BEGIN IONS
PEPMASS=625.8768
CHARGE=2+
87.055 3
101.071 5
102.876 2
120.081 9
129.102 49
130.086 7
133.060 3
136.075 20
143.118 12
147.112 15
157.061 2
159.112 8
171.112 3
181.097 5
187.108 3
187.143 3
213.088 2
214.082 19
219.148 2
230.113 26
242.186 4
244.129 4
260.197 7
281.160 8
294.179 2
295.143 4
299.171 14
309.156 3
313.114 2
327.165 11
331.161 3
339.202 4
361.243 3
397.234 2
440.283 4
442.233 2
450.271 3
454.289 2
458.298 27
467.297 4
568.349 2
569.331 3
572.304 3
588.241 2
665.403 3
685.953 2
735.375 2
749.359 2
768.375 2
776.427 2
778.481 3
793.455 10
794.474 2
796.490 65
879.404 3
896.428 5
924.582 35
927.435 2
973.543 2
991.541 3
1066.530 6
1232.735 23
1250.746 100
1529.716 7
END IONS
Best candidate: [Formyl]-QGIKPLQPTLK [90%]
Error: -0.3 ppm
Backbone bonds with an ion: 9 of 10
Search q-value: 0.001
Protein: Endothelin-converting enzyme/putative endopeptidase (SAMN05444388_108136, A0A1M5RHI3)
Observed mass: 1249.739 Da
Residues the ladder does not order: P5-L6
Fragment matches:
101.071 → Q immonium
129.102 → y(1)-H2O
130.086 → y(1)-NH3
143.118 → int(GI-CO)
147.112 → y(1)
157.061 → b(1)
171.112 → int(GI)
214.082 → b(2)
242.186 → y(2)-H2O
260.197 → y(2)
299.171 → a(3)
309.156 → b(3)-H2O
327.165 → b(3)
339.202 → int(PLQ)
361.243 → y(3)
397.234 → b(7)++
440.283 → y(4)-H2O
454.289 → y(8)-NH3++
458.298 → y(4)
467.297 → int(KPLQ)
568.349 → y(5)-H2O
569.331 → y(5)-NH3
665.403 → b(6)
776.427 → b(7)-NH3
778.481 → y(7)-H2O
793.455 → b(7)
796.490 → y(7)
924.582 → y(8)
973.543 → b(9)-H2O
991.541 → b(9)
1250.746 → precursor

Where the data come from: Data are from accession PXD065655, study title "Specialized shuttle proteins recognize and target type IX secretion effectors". Sample: Flavobacterium johnsoniae. Recorded for this sample: strain: CJ1827 (streptomycin-resistant derivative of ATCC 17061); material: cell lysate; medium: Casitone Yeast Extract (CYE); extract: anti-GFP co-immunoprecipitation after DSSO cross-linking. Proteins were cut into peptides with trypsin. The measurements were made on Q Exactive Plus. Peaks come from MaxQuant's processed lists, in which most multiply charged fragments are given as 1+.